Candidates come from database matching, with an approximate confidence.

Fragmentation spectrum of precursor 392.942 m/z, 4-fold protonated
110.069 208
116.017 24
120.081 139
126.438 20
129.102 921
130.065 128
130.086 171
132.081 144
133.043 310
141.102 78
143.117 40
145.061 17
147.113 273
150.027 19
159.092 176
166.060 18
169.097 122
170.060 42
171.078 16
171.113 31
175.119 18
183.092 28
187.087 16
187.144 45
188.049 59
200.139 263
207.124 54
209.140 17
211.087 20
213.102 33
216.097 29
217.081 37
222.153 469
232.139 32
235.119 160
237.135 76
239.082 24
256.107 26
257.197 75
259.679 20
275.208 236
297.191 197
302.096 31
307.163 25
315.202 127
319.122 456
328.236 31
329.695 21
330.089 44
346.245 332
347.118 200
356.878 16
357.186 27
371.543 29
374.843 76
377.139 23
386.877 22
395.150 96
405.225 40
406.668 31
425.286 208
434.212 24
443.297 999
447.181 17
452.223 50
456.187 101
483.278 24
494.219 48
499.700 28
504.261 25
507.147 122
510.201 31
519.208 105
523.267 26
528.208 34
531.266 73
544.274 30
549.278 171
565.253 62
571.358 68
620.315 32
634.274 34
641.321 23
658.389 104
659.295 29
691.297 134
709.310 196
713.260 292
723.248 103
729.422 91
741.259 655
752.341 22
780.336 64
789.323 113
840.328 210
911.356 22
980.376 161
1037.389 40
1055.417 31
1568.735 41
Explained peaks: y1 = 147.113, y2 = 275.208, y3 = 346.245, y4 = 443.297, y4^2 = 222.153, y6 = 571.358, y7 = 658.389, y7^2 = 329.695, y8 = 729.422, y10^2 = 483.278, b2 = 347.118, b3 = 507.147, b5 = 741.259, b6 = 840.328, b7 = 911.356, b7^2 = 456.187, b8^2 = 499.700, b9 = 1055.417, b9^2 = 528.208, y1-H2O = 129.102, y1-NH3 = 130.086, y2-H2O = 257.197, y3-H2O = 328.236, y4-H2O = 425.286, b5-H2O = 723.248, b7-H2O^2 = 447.181, b8-H2O = 980.376, b9-H2O^2 = 519.208, a1 = 133.043, a2 = 319.122, a5 = 713.260, parent = 1568.735, internal AP-CO = 141.102, internal VA-CO = 143.117, internal SG = 145.061, internal AP = 169.097, internal VA = 171.113, internal AK = 200.139, internal PH-CO = 207.124, internal HV-CO = 209.140, internal ASG = 216.097, internal PH = 235.119, internal HV = 237.135, internal PAK = 297.191, internal C(cam)PH = 395.150, internal PHVA = 405.225, internal C(cam)PHV = 494.219, internal PHVASG = 549.278, Imm-W = 159.092
Best match: C(cam)WC(cam)PHVASGAPAKK
Match confidence: 99%
Elemental formula: C68H105N21O18S2
Calculated monoisotopic mass: 1567.7388 Da
Matched intensity: 77%
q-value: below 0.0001
Protein match: Exonuclease domain-containing protein (SMACR_04220, A0A8S8ZS79)
Taxon: Sordaria macrospora
Measured neutral mass: 1567.739 Da

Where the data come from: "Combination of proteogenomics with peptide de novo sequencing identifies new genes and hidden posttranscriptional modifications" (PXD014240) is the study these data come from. Sample from Sordaria macrospora. Recorded for this sample: strain: R19027 (wild type); genotype: wild type; genome: PRJNA391581; material: mycelium; time: 7 days; medium: BMM liquid medium; method: trypsin digestion, pH 8. Enzymatic digestion was performed using trypsin.